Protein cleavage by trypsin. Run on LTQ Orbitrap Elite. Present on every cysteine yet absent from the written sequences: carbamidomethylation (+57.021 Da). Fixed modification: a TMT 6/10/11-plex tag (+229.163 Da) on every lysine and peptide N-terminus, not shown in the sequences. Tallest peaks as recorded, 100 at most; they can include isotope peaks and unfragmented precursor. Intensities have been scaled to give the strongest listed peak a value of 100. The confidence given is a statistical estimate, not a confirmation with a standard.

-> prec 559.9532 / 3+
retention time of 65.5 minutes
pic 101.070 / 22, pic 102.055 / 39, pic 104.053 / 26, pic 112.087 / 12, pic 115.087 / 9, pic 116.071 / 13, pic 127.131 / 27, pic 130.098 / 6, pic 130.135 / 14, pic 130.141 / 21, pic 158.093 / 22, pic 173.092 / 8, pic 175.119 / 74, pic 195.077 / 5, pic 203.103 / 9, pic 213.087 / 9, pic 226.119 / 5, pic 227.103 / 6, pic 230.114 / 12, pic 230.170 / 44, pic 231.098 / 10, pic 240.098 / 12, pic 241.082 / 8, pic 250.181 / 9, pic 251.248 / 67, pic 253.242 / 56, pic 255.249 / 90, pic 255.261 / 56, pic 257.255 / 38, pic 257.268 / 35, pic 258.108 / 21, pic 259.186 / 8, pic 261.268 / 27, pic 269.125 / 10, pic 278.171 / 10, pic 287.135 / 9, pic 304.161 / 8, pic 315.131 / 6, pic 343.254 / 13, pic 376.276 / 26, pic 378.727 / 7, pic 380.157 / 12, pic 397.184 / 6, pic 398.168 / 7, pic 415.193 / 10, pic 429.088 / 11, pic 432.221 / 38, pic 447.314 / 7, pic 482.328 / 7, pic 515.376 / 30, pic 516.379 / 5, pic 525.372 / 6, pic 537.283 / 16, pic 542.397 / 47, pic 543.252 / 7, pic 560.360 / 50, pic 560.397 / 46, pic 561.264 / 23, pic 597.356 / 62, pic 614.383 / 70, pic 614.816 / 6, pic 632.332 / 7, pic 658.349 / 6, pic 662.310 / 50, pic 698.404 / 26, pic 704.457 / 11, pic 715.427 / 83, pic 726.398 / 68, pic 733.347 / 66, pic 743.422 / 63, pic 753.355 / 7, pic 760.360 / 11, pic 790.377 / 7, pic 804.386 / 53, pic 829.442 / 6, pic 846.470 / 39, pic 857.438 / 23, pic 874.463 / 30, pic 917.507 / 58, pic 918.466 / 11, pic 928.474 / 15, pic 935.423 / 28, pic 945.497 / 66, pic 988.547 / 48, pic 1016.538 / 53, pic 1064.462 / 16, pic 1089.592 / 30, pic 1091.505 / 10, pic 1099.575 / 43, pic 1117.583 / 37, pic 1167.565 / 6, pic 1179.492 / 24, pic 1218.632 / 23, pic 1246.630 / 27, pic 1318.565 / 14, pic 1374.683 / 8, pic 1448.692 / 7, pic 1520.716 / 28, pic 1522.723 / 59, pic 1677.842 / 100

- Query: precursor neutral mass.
  1676.838 Da. Working: subtract the proton mass 1.00728 from the m/z, then multiply by 3.

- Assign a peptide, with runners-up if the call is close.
  IRDEMAATEQER (almost certain)

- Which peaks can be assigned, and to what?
  imm. Q: 101.070
imm. E: 102.055
imm. M: 104.053
imm. R-NH3: 112.087
reporter ion: 127.131
reporter ion: 130.135
reporter ion: 130.141
y1-NH3: 158.093
int AT: 173.092
y1: 175.119
int TE-CO: 203.103
int TE-H2O: 213.087
int EQ-CO: 230.114
whole tag: 230.170
int TE: 231.098
int EQ-H2O: 240.098
b2++: 250.181
int EQ: 258.108
y2-NH3: 287.135
y2: 304.161
b1: 343.254
y3-NH3: 415.193
y3: 432.221
b2-NH3: 482.328
y4-H2O: 543.252
b3-NH3: 597.356
b3: 614.383
b9-H2O++: 614.816
y5: 662.310
a4: 715.427
b4-NH3: 726.398
y6: 733.347
b4: 743.422
y7: 804.386
a5: 846.470
b5-NH3: 857.438
b5: 874.463
a6: 917.507
b6-NH3: 928.474
y8: 935.423
b6: 945.497
a7: 988.547
b7: 1016.538
y9: 1064.462
a8: 1089.592
b8-H2O: 1099.575
b8: 1117.583
y10: 1179.492
a9: 1218.632
b9: 1246.630
y11-NH3: 1318.565
b10: 1374.683
parent: 1677.842

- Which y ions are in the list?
  y1, y2, y3, y5, y6, y7, y8, y9 and y10.